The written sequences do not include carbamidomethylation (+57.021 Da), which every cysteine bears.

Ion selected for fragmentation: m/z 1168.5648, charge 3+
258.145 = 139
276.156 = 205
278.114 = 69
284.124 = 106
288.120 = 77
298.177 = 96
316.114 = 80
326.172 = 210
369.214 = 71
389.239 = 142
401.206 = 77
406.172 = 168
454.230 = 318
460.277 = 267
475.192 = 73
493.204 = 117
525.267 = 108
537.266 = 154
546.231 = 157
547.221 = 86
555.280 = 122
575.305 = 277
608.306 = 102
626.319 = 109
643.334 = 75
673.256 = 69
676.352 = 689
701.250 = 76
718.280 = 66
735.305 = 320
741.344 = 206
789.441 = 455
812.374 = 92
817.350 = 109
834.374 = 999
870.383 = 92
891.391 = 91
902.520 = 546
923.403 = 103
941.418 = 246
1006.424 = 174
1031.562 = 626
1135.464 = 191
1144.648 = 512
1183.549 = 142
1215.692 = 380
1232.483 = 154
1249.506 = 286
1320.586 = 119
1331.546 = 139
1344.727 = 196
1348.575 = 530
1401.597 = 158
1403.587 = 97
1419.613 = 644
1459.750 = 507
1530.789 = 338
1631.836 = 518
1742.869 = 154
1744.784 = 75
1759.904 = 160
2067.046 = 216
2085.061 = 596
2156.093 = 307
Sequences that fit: unassigned
Observed mass: 3502.673 Da

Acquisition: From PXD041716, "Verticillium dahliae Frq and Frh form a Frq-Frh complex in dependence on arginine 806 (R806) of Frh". The sample material stems from Verticillium dahliae JR2. Proteins were subjected to digestion with trypsin. The instrument in this experiment was Q Exactive HF. Fragments with a clear isotope pattern were recalculated as singly charged ions.